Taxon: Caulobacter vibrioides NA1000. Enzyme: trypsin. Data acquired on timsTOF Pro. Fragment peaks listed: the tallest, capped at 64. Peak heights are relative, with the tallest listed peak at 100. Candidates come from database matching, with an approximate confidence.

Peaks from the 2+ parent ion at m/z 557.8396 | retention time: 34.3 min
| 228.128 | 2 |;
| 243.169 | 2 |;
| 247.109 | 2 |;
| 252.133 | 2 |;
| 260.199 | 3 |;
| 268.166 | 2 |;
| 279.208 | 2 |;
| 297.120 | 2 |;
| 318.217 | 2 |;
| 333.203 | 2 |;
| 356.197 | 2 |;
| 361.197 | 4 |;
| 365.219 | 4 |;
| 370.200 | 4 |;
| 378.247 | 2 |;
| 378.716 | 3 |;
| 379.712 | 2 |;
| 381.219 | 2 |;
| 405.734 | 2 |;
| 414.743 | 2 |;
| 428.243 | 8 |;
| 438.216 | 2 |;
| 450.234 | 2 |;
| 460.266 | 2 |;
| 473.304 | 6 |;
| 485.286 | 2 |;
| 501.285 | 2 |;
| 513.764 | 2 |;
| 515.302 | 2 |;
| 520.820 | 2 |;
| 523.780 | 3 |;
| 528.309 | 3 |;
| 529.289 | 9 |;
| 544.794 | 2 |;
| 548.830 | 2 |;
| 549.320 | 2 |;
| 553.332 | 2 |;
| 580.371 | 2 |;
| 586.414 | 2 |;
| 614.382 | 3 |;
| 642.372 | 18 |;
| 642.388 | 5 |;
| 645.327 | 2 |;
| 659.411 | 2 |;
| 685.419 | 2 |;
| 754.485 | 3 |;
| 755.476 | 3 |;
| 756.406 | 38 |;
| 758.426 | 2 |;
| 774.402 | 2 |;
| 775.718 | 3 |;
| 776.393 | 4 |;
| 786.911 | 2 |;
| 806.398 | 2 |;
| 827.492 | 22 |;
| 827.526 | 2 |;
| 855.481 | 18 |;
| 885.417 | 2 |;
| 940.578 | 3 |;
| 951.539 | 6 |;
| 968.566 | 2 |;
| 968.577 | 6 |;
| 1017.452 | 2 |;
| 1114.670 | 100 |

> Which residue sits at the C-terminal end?
Residue: lysine (K).

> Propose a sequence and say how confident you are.
GRFPAINVLK
P(correct): 99%

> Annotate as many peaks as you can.
- y2-NH3, 243.17
- y2, 260.20
- a3, 333.20
- b3, 361.20
- b7-NH3 2+, 370.20
- b7 2+, 378.72
- b8 2+, 428.24
- y4, 473.30
- y9-NH3 2+, 520.82
- b5, 529.29
- parent-H2O 2+, 548.83
- parent-NH3 2+, 549.32
- b6, 642.37
- y7, 754.49
- b7, 756.41
- a8, 827.49
- b8, 855.48
- b9-NH3, 951.54
- b9, 968.57
- parent, 1114.67

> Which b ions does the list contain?
b3, b5, b6, b7, b8 and b9.

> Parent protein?
Flagellum-specific ATP synthase (fliI, B8H363), residues 348 to 357.

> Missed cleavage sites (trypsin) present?
Missed cleavages: 1; C-terminal to R2.